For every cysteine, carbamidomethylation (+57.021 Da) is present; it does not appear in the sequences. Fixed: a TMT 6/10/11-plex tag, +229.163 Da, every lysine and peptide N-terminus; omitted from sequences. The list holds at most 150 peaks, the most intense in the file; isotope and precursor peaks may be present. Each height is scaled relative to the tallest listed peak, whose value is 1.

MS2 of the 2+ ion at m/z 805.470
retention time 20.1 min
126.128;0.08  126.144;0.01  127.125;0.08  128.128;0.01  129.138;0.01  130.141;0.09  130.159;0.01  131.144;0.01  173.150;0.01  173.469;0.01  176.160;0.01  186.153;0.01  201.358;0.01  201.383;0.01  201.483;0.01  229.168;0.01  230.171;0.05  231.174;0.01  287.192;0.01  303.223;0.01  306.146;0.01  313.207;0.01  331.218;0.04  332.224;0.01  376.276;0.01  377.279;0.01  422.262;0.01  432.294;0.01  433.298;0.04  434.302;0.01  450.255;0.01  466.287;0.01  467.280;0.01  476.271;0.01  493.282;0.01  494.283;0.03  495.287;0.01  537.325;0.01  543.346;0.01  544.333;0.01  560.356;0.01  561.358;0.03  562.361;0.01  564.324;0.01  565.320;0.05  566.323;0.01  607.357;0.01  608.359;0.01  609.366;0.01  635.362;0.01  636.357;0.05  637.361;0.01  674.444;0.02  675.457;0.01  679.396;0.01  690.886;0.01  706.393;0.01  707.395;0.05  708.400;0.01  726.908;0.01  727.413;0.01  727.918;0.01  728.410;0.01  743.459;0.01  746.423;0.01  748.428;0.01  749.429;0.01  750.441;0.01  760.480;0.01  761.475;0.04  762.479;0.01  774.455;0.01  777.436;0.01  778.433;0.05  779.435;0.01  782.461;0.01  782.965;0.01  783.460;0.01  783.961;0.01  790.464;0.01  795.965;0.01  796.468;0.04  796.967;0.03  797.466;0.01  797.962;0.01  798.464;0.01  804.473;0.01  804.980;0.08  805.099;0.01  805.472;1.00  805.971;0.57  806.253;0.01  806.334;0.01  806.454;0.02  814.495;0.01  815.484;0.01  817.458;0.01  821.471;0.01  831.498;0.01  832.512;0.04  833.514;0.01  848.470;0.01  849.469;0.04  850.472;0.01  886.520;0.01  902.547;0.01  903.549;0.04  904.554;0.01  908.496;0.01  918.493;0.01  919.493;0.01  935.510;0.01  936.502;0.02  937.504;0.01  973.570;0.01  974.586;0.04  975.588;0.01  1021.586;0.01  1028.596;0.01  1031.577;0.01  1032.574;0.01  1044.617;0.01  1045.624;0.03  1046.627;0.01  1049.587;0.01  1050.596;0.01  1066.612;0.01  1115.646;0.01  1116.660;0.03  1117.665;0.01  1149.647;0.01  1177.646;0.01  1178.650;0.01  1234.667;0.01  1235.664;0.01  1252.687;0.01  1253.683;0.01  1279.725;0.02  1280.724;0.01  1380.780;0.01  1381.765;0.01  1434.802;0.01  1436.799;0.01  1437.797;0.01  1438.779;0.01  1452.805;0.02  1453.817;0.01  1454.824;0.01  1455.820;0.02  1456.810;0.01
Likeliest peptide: TYAAAAASLQGK
Chance of being right: 0.99
Modified residues: only the fixed ones | Molecular formula: C66[13C]8H122N16[15N]2O21 | Theoretical neutral mass: 1608.9241 Da | Measured neutral mass: 1608.925 Da
Peak identities: y(1) (376.276) | y(2) (433.298) | y(3) (561.358) | y(4) (674.444) | y(5) (761.475) | y(6) (832.512) | y(7) (903.549) | y(8) (974.586) | y(9) (1045.624) | y(10) (1116.660) | y(11) (1279.725) | b(1) (331.218) | b(2) (494.283) | b(3) (565.320) | b(4) (636.357) | b(5) (707.395) | b(6) (778.433) | b(7) (849.469) | b(8) (936.502) | b(9) (1049.587) | b(10) (1177.646) | b(11) (1234.667) | y(3)-H2O (543.346) | y(3)-NH3 (544.333) | y(5)-H2O (743.459) | y(6)-H2O (814.495) | y(6)-NH3 (815.484) | y(7)-NH3 (886.520) | y(9)-NH3 (1028.596) | b(2)-H2O (476.271) | b(8)-H2O (918.493) | b(9)-H2O (1031.577) | a(1) (303.223) | a(2) (466.287) | a(3) (537.325) | a(4) (608.359) | a(5) (679.396) | a(6) (750.441) | a(7) (821.471) | a(9) (1021.586) | a(10) (1149.647) | parent-H2O^2 (796.468) | parent^2 (805.472) | YAA internal (306.146) | tag ion (230.171) | reporter (126.128) | reporter (127.125) | reporter (128.128) | reporter (129.138) | reporter (130.141) | reporter (131.144) | tag ion isotope (231.174) | b(1) isotope (332.224) | y(1) isotope (377.279) | y(2) isotope (434.302) | b(2) isotope (495.287) | y(3) isotope (562.361) | b(3) isotope (566.323) | a(4) isotope (609.366) | b(4) isotope (637.361) | b(5) isotope (708.400) | y(5) isotope (762.479) | b(6) isotope (779.435) | parent-H2O^2 isotope (796.967) | parent-H2O^2 2nd isotope (797.466) | parent-H2O^2 3rd isotope (797.962) | parent^2 isotope (805.971) | y(6) isotope (833.514) | b(7) isotope (850.472) | y(7) isotope (904.554) | b(8)-H2O isotope (919.493) | b(8) isotope (937.504) | y(8) isotope (975.588) | b(9)-H2O isotope (1032.574) | y(9) isotope (1046.627) | b(9) isotope (1050.596) | y(10) isotope (1117.665) | b(10) isotope (1178.650) | b(11) isotope (1235.664) | y(11) isotope (1280.724)

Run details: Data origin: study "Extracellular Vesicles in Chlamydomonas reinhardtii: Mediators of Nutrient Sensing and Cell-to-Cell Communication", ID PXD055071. The analysed material came from Chlamydomonas reinhardtii. Proteins were proteolysed with trypsin. Fragment spectra were generated by HCD and measured on Orbitrap Fusion.